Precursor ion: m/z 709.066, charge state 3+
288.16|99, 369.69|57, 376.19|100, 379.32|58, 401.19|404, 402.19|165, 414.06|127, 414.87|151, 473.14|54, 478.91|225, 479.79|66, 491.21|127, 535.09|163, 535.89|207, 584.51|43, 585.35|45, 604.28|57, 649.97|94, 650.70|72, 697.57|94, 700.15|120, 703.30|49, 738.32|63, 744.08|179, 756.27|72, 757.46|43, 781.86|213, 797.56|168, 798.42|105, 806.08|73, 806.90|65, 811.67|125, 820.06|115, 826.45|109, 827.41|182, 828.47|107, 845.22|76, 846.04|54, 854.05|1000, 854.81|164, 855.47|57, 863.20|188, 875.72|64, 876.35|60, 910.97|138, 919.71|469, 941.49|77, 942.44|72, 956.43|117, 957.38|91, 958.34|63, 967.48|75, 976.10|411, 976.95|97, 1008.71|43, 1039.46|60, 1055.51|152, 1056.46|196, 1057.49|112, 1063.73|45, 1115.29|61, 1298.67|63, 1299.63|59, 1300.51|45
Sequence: [TMT6plex]-GPITSAAELN[Deamidated]DPQSILLR (0.80) / [TMT6plex]-GPITSAAELNDPQSILLR at M+1 (0.10)
From protein: Endoglin (ENG, P17813); Location: 154-171
Fragment annotation, assuming the first: 288.16 [y2]; 401.19 [y3]; 826.45 [y7]; 941.49 [y8]; 1056.46 [y9]; 585.35 [y10^2]; 1298.67 [y11]; 649.97 [y11^2]; 756.27 [b6]; 827.41 [b7]; 956.43 [b8]; 478.91 [b8^2]; 535.09 [b9^2]; 863.20 [b15^2]; 919.71 [b16^2]; 976.10 [b17^2]; 1039.46 [y9-17]; 738.32 [b6-18]; 797.56 [b14-18^2]; 854.05 [b15-18^2]; 757.46 [b6 M+1]; 828.47 [b7 M+1]; 957.38 [b8 M+1]; 1057.49 [y9 M+1]

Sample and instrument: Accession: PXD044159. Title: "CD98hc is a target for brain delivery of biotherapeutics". The sample material stems from Homo sapiens. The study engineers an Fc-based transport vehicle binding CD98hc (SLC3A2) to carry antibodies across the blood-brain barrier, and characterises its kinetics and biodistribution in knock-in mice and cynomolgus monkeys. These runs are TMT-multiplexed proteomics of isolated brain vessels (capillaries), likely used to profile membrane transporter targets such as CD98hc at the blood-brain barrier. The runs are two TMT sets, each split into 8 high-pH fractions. The digesting enzyme was trypsin. Run on Orbitrap Fusion, fragmented with CID. Expect fragment mass errors of up to 0.5 m/z.